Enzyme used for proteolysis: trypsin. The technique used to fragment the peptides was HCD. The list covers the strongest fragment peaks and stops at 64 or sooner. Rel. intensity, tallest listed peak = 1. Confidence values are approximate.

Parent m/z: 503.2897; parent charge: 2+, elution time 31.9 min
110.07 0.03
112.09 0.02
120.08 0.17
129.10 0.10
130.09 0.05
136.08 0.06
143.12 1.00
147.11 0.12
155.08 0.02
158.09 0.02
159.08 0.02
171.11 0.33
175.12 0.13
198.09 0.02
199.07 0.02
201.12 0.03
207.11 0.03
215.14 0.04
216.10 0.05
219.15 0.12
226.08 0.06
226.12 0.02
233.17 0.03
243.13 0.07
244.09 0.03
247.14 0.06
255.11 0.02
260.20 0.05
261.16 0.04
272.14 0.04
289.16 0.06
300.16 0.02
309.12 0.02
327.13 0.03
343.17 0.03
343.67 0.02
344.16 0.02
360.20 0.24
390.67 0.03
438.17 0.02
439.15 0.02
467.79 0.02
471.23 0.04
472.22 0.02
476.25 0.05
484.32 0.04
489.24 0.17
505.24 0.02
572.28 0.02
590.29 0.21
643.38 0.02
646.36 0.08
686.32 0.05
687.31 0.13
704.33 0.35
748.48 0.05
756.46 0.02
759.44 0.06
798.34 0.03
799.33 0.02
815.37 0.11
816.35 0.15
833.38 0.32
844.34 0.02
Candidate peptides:
1) VFLGISQNK (prob. 90%)
Elemental formula: C46H76N12O13
Precursor mass error: -0.6 ppm
Bonds covered: 5 of 8
Measured neutral mass: 1004.565 Da
Order not shown by the fragments: V1-F2, G4-I5, S6-Q7
Explained peaks:
F immonium 120.08
y1-H2O 129.10
y1-NH3 130.09
y1 147.11
a2 219.15
b2 247.14
y2 261.16
y4 476.25
y6 646.36
y7 759.44